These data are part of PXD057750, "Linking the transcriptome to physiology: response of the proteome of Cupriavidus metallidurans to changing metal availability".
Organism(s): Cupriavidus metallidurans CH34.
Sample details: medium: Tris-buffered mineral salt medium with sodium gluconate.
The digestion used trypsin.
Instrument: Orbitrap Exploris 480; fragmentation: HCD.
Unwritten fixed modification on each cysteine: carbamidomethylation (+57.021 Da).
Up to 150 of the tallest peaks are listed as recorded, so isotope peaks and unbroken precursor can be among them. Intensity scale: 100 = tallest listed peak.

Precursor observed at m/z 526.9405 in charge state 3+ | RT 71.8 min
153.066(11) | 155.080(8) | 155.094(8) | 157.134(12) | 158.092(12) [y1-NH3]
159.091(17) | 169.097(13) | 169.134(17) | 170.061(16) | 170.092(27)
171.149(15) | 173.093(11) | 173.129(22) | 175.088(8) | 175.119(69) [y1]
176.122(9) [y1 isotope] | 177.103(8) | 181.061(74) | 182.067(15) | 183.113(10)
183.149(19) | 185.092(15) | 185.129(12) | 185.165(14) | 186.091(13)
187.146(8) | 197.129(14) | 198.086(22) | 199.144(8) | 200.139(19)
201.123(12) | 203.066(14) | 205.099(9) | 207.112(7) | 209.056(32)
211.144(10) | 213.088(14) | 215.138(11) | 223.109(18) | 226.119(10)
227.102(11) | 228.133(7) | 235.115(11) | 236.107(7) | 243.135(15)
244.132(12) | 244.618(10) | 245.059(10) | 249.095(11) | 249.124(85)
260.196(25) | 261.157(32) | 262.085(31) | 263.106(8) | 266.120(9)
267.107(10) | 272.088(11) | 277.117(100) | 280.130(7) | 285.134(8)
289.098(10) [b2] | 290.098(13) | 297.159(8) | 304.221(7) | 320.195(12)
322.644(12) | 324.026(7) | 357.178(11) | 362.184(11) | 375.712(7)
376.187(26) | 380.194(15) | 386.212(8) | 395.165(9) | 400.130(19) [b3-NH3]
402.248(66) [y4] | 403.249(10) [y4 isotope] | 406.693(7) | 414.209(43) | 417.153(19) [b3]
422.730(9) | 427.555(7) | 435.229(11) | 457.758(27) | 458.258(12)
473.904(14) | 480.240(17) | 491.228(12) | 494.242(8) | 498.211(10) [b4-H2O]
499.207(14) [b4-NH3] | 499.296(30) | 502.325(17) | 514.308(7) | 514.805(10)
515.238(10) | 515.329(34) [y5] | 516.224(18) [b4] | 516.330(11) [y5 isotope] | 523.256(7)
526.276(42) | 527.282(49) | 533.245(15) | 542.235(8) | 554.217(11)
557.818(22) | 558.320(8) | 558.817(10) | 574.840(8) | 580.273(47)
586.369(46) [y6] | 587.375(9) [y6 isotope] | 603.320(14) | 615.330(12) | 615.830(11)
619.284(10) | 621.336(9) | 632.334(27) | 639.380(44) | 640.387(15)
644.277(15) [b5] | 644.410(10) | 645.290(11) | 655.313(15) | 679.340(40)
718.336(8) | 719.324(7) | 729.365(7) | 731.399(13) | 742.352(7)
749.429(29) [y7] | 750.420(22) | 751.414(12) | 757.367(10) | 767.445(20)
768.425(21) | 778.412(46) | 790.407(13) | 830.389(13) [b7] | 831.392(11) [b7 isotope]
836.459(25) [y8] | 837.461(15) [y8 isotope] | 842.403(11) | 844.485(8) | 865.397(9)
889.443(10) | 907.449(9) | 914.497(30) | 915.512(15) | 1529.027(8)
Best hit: QCQVQVSYAIGVAR
Est. probability: 99%
Molecular formula: C67H111N21O21S
Calculated monoisotopic mass: 1577.7984 Da
Error: +0.8 ppm
Intensity explained: 18%
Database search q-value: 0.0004
Source protein: S-adenosylmethionine synthase (metK, Q1LS34)
Measured neutral mass: 1577.800 Da